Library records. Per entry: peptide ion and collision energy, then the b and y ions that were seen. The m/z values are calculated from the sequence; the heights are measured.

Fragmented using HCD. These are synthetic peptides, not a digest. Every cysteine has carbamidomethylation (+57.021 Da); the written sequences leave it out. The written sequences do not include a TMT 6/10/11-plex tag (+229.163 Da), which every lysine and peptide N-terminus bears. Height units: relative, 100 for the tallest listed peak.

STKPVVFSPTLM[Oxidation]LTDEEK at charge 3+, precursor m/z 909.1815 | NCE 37
317.202   8 = b(1)
376.276   91 = y(1)
388.258   20 = b(3)^2
418.250   7 = b(2)
436.784   5 = b(4)^2
482.263   3 = y(6)^2
486.318   77 = b(5)^2
505.318   40 = y(2)
535.852   100 = b(6)^2
609.387   79 = b(7)^2
634.361   56 = y(3)
652.903   100 = b(8)^2
711.373   5 = y(10)^2
749.388   48 = y(4)
751.953   51 = b(10)^2
775.508   29 = b(3)
808.495   16 = b(11)^2
850.436   64 = y(5)
882.013   16 = b(12)^2
963.520   51 = y(6)
971.629   21 = b(5)
1070.697   29 = b(6)
1110.555   12 = y(7)
1217.766   25 = b(7)
1223.639   4 = y(8)
1304.798   23 = b(8)
1421.740   5 = y(10)

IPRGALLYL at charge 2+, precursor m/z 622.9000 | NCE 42
132.102   16 = y(1)
295.165   61 = y(2)
327.218   9 = b(4)^2
343.254   100 = b(1)
362.737   36 = b(5)^2
419.279   78 = b(6)^2
475.821   72 = b(7)^2
557.353   22 = b(8)^2
592.370   6 = y(5)
596.408   4 = b(3)
653.430   6 = b(4)
724.467   12 = b(5)
805.493   3 = y(7)
837.551   41 = b(6)
902.546   65 = y(8)
950.635   22 = b(7)
1113.698   1 = b(8)

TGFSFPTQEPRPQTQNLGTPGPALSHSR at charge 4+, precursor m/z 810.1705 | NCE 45
175.119   35 = y(1)
200.109   3 = y(3)^2
243.625   2 = y(4)^2
262.151   17 = y(2)
300.167   3 = y(5)^2
331.218   25 = b(1)
335.685   2 = y(6)^2
384.212   15 = y(7)^2
388.239   34 = b(2)
399.210   16 = y(3)
412.722   7 = y(8)^2
461.249   5 = y(9)^2
486.242   43 = y(4)
535.308   62 = b(3)
599.326   36 = y(5)
622.340   100 = b(4)
670.363   37 = y(6)
739.385   8 = b(11)^2
767.416   37 = y(7)
768.400   14 = y(15)^2
769.408   61 = b(5)
824.437   50 = y(8)
851.941   3 = b(13)^2
866.461   4 = b(6)
902.465   4 = b(14)^2
921.490   70 = y(9)
966.494   6 = b(15)^2
967.509   8 = b(7)
1007.532   4 = y(19)^2
1022.538   5 = y(10)
1023.516   11 = b(16)^2
1079.559   13 = y(11)
1095.567   6 = b(8)
1224.610   9 = b(9)

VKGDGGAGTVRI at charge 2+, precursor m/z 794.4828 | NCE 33
288.203   2 = y(2)
329.239   13 = b(1)
387.271   2 = y(3)
522.316   1 = b(7)^2
545.341   2 = y(5)
550.827   2 = b(8)^2
601.351   8 = b(9)^2
616.378   1 = y(6)
630.367   7 = y(11)^2
650.885   9 = b(10)^2
686.497   8 = b(2)
728.935   27 = b(11)^2
730.421   100 = y(8)
743.518   2 = b(3)
845.448   2 = y(9)
858.545   82 = b(4)
902.469   7 = y(10)
1259.727   6 = y(11)
1300.763   1 = b(10)

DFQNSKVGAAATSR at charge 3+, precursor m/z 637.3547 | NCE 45
175.119   70 = y(1)
262.151   18 = y(2)
345.197   100 = b(1)
363.199   11 = y(3)
434.236   11 = y(4)
492.266   36 = b(2)
505.273   11 = y(5)
545.333   3 = y(9)^2
588.849   5 = y(10)^2
589.832   37 = b(6)^2
620.324   39 = b(3)
633.331   54 = y(7)
639.366   8 = b(7)^2
645.870   8 = y(11)^2
667.877   30 = b(8)^2
703.396   32 = b(9)^2
709.899   4 = y(12)^2
732.400   29 = y(8)
734.367   30 = b(4)
738.914   16 = b(10)^2
774.433   6 = b(11)^2
783.433   12 = y(13)^2
821.399   24 = b(5)
1089.658   4 = y(9)
1290.733   6 = y(11)

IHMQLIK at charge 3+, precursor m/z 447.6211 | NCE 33
240.660   27 = b(2)^2
245.184   2 = y(2)^2
306.180   12 = b(3)^2
343.254   27 = b(1)
370.210   100 = b(4)^2
376.276   89 = y(1)
426.752   15 = b(5)^2
431.275   1 = y(5)^2
480.313   97 = b(2)
489.360   86 = y(2)
499.805   2 = y(6)^2
602.444   52 = y(3)
611.354   37 = b(3)
730.502   11 = y(4)
739.412   10 = b(4)
852.496   2 = b(5)
861.543   1 = y(5)

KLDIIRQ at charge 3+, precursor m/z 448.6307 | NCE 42
147.076   4 = y(1)
294.218   6 = b(1)^2
303.178   4 = y(2)
350.760   5 = b(2)^2
408.273   100 = b(3)^2
416.262   10 = y(3)
464.815   22 = b(4)^2
521.357   7 = b(5)^2
529.346   24 = y(4)
644.373   4 = y(5)
757.457   5 = y(6)
815.539   2 = b(3)

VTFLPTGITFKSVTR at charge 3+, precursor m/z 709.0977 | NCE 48
175.119   62 = y(1)
276.167   20 = y(2)
329.239   86 = b(1)
375.235   7 = y(3)
430.286   100 = b(2)
462.267   10 = y(4)
483.800   2 = y(6)^2
534.324   5 = y(7)^2
577.355   77 = b(3)
590.866   1 = y(8)^2
619.377   3 = y(9)^2
669.901   2 = y(10)^2
690.439   42 = b(4)
718.427   8 = y(11)^2
819.525   3 = y(5)
888.539   3 = b(6)
945.561   4 = b(7)
966.593   3 = y(6)
1067.641   5 = y(7)
1237.747   3 = y(9)
1338.794   1 = y(10)
1435.847   4 = y(11)

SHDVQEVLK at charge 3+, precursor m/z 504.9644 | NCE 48
227.634   66 = b(2)^2
285.148   100 = b(3)^2
317.202   27 = b(1)
334.682   8 = b(4)^2
376.276   54 = y(1)
398.711   4 = b(5)^2
454.261   30 = b(2)
489.360   40 = y(2)
569.288   88 = b(3)
588.428   9 = y(3)
668.357   11 = b(4)
717.471   4 = y(4)
796.415   2 = b(5)